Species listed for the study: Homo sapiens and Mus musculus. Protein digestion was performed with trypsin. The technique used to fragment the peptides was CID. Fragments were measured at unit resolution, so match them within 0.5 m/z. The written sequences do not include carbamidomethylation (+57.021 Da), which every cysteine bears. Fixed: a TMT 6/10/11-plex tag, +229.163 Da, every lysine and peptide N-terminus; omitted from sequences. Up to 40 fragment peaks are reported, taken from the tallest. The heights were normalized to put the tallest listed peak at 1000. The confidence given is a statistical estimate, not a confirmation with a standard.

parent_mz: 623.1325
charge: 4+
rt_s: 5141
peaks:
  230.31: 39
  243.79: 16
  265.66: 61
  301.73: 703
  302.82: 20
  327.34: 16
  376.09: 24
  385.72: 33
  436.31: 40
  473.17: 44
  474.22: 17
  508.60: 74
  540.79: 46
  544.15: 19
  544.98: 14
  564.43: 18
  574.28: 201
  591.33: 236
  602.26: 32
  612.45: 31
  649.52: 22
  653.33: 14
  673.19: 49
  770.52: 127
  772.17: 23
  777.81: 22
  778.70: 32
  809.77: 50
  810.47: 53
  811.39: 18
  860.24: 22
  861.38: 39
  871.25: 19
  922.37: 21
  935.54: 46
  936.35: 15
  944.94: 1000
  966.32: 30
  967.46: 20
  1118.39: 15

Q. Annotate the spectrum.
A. 376.09: y1 +K | 473.17: y2 +P | 673.19: y4 +EA | 966.32: y7 +PVP | 809.77: y11^2 | 944.94: y14^2 +PAT | 602.26: b3 +RTD | 301.73: b3^2 | 935.54: y14-H2O^2 | 770.52: y5 or b5 | 474.22: y2 M+1 | 967.46: y7 M+1

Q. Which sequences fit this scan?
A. RTDPATPVVKPVPEAPK (confidence 99%)

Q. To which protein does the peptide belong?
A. Protein bassoon (Bsn, O88737, Mus musculus), residues 654 to 670.

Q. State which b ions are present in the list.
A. b3.